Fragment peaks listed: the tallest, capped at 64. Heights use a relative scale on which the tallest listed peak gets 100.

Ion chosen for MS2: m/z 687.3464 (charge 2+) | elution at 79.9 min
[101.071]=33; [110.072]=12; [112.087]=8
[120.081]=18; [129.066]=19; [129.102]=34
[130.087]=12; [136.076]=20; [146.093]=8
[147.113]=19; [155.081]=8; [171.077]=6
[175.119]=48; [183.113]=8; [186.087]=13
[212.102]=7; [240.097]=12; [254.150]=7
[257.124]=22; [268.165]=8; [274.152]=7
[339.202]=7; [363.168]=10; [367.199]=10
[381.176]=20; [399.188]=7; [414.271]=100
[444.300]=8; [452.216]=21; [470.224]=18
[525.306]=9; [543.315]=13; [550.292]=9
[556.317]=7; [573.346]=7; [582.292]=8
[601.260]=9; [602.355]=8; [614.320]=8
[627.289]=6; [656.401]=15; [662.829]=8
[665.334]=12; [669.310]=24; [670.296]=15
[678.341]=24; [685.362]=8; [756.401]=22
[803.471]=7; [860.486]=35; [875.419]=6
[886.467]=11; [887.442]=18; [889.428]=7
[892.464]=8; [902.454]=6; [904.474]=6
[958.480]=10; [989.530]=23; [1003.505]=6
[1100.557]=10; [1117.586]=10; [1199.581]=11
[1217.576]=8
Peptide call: (pyro)-QVSTAMAEEIRR
Certainty: confident, 99%
Error: +1.0 ppm
Protein match: Mitofusin-2 (Mfn2, Q80U63)
Position in protein: 429-440
Species: Mus musculus
Neutral mass: 1372.678 Da
Order not shown by the fragments: Q1-V2, S3-T4, A7-E8, I10-R11
Peaks accounted for:
101.071,immonium Q
112.087,immonium R-NH3
175.119,y1
183.113,a2
381.176,b4-H2O
399.188,b4
444.300,y3
452.216,b5-H2O
470.224,b5
556.317,y4-NH3
573.346,y4
582.292,y10^2
601.260,b6
678.341,p-H2O^2
685.362,y5-NH3
756.401,y6-NH3
886.467,y7-H2O
887.442,y7-NH3
904.474,y7
958.480,y8-NH3
1199.581,b11

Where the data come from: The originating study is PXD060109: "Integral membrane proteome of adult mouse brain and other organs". Derived from Mus musculus. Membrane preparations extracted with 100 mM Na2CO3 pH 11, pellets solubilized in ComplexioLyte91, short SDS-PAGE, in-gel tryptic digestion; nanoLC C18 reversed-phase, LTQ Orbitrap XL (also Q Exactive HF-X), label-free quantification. Conditions of this sample: genotype: wild type; material: skeletal muscle; extract: integral membrane fraction (carbonate-extracted); time: adult. Digestion enzyme: trypsin.